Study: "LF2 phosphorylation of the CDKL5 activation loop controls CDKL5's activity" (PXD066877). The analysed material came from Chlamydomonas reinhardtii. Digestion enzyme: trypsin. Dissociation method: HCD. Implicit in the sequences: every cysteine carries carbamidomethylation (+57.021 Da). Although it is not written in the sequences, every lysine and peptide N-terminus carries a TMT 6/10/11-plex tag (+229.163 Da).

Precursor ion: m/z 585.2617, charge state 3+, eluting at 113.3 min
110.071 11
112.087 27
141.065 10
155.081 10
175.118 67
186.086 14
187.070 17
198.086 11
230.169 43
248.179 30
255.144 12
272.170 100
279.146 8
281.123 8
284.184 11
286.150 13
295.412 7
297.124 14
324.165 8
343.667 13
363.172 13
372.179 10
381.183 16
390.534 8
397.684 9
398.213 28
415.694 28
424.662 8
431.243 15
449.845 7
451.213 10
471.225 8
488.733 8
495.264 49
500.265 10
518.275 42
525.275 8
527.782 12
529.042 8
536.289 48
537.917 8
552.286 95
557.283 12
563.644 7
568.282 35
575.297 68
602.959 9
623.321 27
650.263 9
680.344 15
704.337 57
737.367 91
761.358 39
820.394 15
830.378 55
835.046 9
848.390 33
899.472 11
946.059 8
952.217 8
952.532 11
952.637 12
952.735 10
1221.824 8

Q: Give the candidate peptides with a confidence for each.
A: GSGSGEGSAGGAGPGS[+79.9663]PR
ID confidence: high
Lower-ranked matches: none

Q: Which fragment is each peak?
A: 175.12 [y1], 272.17 [y2], 297.12 [y5^2+], 650.26 [y6], 431.24 [b3], 518.28 [b4], 575.30 [b5], 704.34 [b6], 761.36 [b7], 848.39 [b8], 255.14 [y2-NH3], 398.21 [y4-H3PO4], 495.26 [y5-H3PO4], 552.29 [y6-H3PO4], 623.32 [y7-H3PO4], 680.34 [y8-H3PO4], 737.37 [y9-H3PO4], 500.27 [b4-H2O], 557.28 [b5-H2O], 830.38 [b8-H2O], 820.39 [a8], 155.08 [int(GP)], 186.09 [int(AGG)], 187.07 [int(GE)], 112.09 [Imm-R-NH3], 230.17 [intact tag]

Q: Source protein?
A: EF-hand domain-containing protein (CHLRE_14g618000v5, A0A2K3CXQ9), residues 328 to 345.

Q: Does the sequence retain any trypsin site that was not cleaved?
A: No missed cleavages.

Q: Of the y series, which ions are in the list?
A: y1, y2, y5 and y6.